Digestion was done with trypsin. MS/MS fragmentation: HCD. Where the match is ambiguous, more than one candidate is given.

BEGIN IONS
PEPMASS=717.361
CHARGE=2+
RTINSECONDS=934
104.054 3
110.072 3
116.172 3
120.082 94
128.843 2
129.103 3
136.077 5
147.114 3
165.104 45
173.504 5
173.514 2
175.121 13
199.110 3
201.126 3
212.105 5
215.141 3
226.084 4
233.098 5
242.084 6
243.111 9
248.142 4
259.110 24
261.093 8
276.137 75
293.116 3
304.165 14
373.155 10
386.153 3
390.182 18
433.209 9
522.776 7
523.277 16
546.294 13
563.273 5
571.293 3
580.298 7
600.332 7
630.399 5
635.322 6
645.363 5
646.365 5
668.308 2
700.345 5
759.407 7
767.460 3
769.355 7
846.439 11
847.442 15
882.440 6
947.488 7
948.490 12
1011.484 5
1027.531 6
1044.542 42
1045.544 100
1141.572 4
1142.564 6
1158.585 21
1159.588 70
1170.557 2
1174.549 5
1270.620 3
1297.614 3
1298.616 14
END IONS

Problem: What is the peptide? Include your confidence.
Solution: FQNPTSNVLEER
Match probability: 0.99
Competing matches: none close

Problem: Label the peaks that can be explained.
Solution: 120.082 -> Imm-F; 175.121 -> y1; 199.110 -> int(PT); 212.105 -> int(NP); 243.111 -> int(QN); 248.142 -> a2; 259.110 -> b2-NH3; 276.137 -> b2; 304.165 -> y2; 373.155 -> b3-NH3; 390.182 -> b3; 433.209 -> y3; 522.776 -> y9 2+; 546.294 -> y4; 645.363 -> y5; 759.407 -> y6; 846.439 -> y7; 947.488 -> y8; 1044.542 -> y9; 1158.585 -> y10
Another precursor seems to contribute: MEYEITNYSER (2+), giving 261.093 -> b2; 668.308 -> y5; 769.355 -> y6; 882.440 -> y7; 1011.484 -> y8; 1174.549 -> y9